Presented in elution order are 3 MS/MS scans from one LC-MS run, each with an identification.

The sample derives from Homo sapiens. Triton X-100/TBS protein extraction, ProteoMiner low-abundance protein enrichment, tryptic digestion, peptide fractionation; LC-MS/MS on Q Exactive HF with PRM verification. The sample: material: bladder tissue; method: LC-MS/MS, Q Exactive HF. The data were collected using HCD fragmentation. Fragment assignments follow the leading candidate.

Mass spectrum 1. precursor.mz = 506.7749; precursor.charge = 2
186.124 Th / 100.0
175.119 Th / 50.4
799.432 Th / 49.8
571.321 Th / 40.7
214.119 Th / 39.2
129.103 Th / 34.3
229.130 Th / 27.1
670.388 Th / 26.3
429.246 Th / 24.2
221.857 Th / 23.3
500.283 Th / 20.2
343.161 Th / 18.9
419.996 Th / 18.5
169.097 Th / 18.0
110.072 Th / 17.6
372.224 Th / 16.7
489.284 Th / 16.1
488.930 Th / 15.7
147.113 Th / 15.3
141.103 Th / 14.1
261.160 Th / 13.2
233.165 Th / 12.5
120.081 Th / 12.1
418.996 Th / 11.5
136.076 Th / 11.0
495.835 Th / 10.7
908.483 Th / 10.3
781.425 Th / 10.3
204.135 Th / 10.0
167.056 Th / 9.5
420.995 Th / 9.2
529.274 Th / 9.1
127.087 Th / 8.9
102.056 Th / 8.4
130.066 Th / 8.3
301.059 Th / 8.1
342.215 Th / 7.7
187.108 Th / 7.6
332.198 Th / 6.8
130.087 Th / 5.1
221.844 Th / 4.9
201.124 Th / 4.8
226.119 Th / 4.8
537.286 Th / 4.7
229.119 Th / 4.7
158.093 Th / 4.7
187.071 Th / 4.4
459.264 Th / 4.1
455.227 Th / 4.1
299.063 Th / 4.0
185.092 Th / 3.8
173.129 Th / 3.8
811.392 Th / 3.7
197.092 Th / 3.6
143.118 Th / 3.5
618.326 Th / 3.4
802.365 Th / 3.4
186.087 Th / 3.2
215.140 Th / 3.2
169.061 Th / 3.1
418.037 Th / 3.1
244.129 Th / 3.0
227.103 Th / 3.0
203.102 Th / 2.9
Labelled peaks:
Imm-E	102.06
y1-18	129.10
y1-17	130.09
internal PA-28	141.10
y1	147.11
internal PA	169.10
a2	186.12
y2-17	187.11
b2-17	197.09
internal VE-28	201.12
y2	204.14
b2	214.12
internal AGP	226.12
internal VE	229.12
b3	343.16
y4	372.22
y5	429.25
y6	500.28
y7	571.32
y8	670.39
y9-18	781.43
y9	799.43
Candidate sequences:
1) NVEVAAGPAGK (prob. 99%)

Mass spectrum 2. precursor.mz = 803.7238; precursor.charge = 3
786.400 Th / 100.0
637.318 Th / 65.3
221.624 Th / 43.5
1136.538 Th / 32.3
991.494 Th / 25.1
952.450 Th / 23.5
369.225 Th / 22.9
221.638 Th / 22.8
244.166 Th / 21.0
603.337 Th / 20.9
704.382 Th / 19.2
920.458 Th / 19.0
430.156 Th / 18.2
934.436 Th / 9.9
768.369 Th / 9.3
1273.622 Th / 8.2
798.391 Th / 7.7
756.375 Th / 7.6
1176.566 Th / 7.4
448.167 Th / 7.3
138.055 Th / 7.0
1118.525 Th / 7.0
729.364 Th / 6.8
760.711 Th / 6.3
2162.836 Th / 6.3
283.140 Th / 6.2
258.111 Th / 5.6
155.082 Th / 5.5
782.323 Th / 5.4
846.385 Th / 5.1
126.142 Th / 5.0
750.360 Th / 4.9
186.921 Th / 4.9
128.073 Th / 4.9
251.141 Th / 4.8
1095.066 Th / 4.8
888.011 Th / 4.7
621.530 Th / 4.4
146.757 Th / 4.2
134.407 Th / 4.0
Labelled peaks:
internal PG	155.08
internal PGQ	283.14
y3	369.23
y5	603.34
y12^2	637.32
y6	704.38
y14^2	729.36
b7-18	750.36
y22^3	760.71
b7	768.37
y8	920.46
b9-18	934.44
b9	952.45
y9	991.49
b11-18	1118.53
b11	1136.54
y11	1176.57
y12	1273.62
Candidate sequences:
1) EPRPNSSPSPSPGQASETPHPRP (prob. 90%)

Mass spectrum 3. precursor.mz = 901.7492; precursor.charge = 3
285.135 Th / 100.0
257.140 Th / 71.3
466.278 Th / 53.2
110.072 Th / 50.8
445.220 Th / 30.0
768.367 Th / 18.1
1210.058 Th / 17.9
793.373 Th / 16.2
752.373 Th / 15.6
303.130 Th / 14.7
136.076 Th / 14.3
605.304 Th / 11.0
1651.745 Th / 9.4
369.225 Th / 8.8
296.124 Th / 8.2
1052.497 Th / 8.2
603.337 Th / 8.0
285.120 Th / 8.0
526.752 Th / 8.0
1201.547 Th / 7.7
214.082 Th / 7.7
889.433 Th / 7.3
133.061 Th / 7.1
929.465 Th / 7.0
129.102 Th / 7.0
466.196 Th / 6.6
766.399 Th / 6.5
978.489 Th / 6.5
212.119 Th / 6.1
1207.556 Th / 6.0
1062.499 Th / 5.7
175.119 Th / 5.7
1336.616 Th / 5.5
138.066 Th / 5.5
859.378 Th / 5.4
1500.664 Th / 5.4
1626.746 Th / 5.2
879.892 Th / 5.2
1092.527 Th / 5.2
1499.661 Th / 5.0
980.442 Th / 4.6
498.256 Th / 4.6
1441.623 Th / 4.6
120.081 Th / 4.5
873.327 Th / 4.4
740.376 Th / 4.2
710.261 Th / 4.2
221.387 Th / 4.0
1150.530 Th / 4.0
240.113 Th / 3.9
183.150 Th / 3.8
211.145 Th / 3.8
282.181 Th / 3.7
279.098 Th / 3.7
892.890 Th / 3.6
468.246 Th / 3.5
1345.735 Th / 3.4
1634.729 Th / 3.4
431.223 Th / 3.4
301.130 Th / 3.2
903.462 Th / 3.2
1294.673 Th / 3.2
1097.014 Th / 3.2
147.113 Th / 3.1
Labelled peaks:
Imm-H	110.07
Imm-F	120.08
y1	133.06
Imm-Y	136.08
internal PL-28	183.15
internal PL	211.15
a2	257.14
y2-17	279.10
internal PLA	282.18
b2	285.14
y2	296.12
internal HY	301.13
b8^2	445.22
internal PEAGI	468.25
internal PLATD	498.26
b9^2	526.75
internal PEAGIH	605.30
b7	752.37
y7	793.37
b8	889.43
y8-18	903.46
y9	978.49
b9	1052.50
y21^2	1097.01
y11	1150.53
y23-17^2	1201.55
y23^2	1210.06
y16-17	1634.73
y16	1651.75
Candidate sequences:
1) HFPEAGIHYPDSTTGDGKPLATDYN (prob. 90%)